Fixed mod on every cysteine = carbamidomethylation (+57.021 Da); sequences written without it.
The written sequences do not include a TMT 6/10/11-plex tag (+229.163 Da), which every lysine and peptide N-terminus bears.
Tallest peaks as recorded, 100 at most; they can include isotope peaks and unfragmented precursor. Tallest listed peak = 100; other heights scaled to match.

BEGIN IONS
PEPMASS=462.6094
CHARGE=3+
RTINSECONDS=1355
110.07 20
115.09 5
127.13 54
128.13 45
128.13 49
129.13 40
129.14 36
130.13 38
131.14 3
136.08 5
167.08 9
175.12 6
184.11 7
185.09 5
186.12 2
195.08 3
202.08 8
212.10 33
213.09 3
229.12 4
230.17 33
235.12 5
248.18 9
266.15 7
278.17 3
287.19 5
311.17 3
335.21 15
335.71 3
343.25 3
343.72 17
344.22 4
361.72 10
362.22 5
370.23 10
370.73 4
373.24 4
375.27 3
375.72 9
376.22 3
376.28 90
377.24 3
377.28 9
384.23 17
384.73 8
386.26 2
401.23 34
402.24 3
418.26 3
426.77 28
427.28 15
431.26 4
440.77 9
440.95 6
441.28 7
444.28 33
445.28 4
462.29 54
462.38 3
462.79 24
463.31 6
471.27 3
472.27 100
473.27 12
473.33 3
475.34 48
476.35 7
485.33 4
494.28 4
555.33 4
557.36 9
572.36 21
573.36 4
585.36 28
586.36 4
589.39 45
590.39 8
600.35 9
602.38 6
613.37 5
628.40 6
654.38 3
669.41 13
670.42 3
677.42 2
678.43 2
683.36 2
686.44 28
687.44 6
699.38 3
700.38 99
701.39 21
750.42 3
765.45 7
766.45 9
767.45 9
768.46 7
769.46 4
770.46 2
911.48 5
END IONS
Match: GNALN[Deamidated]PNVK, 0.99
Elemental formula: C55[13C]8H106N14[15N]2O18; Calculated monoisotopic mass: 1384.8080 Da; Mass error: -1.2 ppm; Backbone bonds with an ion: 8 of 8; Source protein: TonB C-terminal domain-containing protein (EU348_18690, A0A411DRZ0); Observed mass: 1384.806 Da
Explained peaks: 127.13: tag reporter | 128.13: tag reporter | 128.13: tag reporter | 129.13: tag reporter | 129.14: tag reporter | 130.13: tag reporter | 131.14: tag reporter | 184.11: internal PN-CO | 185.09: internal N[Deamidated]P-CO | 212.10: internal PN | 213.09: internal N[Deamidated]P | 229.12: internal LN[Deamidated] | 230.17: whole tag | 287.19: b1 | 311.17: internal PNV | 335.21: y4-NH3^2 | 335.71: y4-NH3^2 iso1 | 343.72: y4^2 | 344.22: y4^2 iso1 | 373.24: a2 | 376.28: y1 | 377.28: y1 iso1 | 401.23: b2 | 402.24: b2 iso1 | 444.28: a3 | 445.28: a3 iso1 | 472.27: b3 | 473.27: b3 iso1 | 475.34: y2 | 476.35: y2 iso1 | 557.36: a4 | 572.36: y3-NH3 | 573.36: y3-NH3 iso1 | 585.36: b4 | 586.36: b4 iso1 | 589.39: y3 | 590.39: y3 iso1 | 669.41: y4-NH3 | 670.42: y4-NH3 iso1 | 683.36: b5-NH3 | 686.44: y4 | 687.44: y4 iso1 | 700.38: b5 | 701.39: b5 iso1 | 911.48: b7

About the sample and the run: The origin of the sample is Chryseobacterium sp. P567. The protease here was trypsin. The spectra come from Orbitrap Exploris 480, and fragmentation was by HCD.